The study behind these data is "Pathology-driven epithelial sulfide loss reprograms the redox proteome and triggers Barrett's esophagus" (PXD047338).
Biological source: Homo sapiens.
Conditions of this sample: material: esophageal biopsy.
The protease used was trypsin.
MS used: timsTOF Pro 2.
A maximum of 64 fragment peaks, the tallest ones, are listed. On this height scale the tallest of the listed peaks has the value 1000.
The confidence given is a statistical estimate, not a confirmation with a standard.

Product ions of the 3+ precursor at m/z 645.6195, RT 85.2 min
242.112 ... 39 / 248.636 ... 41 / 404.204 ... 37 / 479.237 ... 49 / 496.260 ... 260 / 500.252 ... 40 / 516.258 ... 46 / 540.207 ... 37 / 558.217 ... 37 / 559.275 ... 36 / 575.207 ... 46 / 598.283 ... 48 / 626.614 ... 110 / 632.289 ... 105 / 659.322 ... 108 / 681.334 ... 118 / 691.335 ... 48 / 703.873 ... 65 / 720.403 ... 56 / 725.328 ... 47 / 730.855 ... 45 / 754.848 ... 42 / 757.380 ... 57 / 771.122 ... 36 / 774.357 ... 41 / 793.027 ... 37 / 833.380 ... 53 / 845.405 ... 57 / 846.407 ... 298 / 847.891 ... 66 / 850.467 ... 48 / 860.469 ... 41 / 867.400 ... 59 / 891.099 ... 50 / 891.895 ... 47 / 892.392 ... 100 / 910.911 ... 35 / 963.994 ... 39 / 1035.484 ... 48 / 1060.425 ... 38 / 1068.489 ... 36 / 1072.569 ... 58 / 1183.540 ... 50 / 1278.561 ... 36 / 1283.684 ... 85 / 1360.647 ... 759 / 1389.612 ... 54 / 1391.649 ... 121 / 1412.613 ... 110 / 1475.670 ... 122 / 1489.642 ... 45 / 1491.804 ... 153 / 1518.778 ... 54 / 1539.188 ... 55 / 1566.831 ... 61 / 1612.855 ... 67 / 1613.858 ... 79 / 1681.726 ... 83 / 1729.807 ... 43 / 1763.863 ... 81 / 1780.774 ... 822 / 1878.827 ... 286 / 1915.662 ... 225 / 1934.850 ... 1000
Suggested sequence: GPSW[+31.9898]DPFRDWYPHSR
Confidence: probable, 90%
Chemical formula: C89H115N25O25; Monoisotopic mass: 1933.8496 Da; Error: -6.7 ppm; Source protein: Heat shock protein beta-1 (HSPB1, P04792); Precursor neutral mass: 1933.837 Da
Matched peaks:
242.112 ... 39 "b3+" / 248.636 ... 41 "y4++" / 404.204 ... 37 "?" / 479.237 ... 49 "y4-NH3+" / 496.260 ... 260 "y4+" / 500.252 ... 40 "?" / 516.258 ... 46 "?" / 540.207 ... 37 "?" / 558.217 ... 37 "?" / 559.275 ... 36 "?" / 575.207 ... 46 "b5+" / 598.283 ... 48 "?" / 626.614 ... 110 "y14+++" / 632.289 ... 105 "?" / 659.322 ... 108 "y5+" / 681.334 ... 118 "?" / 691.335 ... 48 "?" / 703.873 ... 65 "?" / 720.403 ... 56 "?" / 725.328 ... 47 "?" / 730.855 ... 45 "?" / 754.848 ... 42 "?" / 757.380 ... 57 "?" / 771.122 ... 36 "?" / 774.357 ... 41 "?" / 793.027 ... 37 "?" / 833.380 ... 53 "?" / 845.405 ... 57 "y6+" / 846.407 ... 298 "?" / 847.891 ... 66 "?" / 850.467 ... 48 "?" / 860.469 ... 41 "?" / 867.400 ... 59 "?" / 891.099 ... 50 "?" / 891.895 ... 47 "?" / 892.392 ... 100 "?" / 910.911 ... 35 "?" / 963.994 ... 39 "?" / 1035.484 ... 48 "?" / 1060.425 ... 38 "?" / 1068.489 ... 36 "?" / 1072.569 ... 58 "?" / 1183.540 ... 50 "?" / 1278.561 ... 36 "?" / 1283.684 ... 85 "?" / 1360.647 ... 759 "y10+" / 1389.612 ... 54 "?" / 1391.649 ... 121 "?" / 1412.613 ... 110 "?" / 1475.670 ... 122 "y11+" / 1489.642 ... 45 "?" / 1491.804 ... 153 "?" / 1518.778 ... 54 "?" / 1539.188 ... 55 "?" / 1566.831 ... 61 "?" / 1612.855 ... 67 "?" / 1613.858 ... 79 "?" / 1681.726 ... 83 "?" / 1729.807 ... 43 "?" / 1763.863 ... 81 "?" / 1780.774 ... 822 "y13+" / 1878.827 ... 286 "?" / 1915.662 ... 225 "?" / 1934.850 ... 1000 "p+"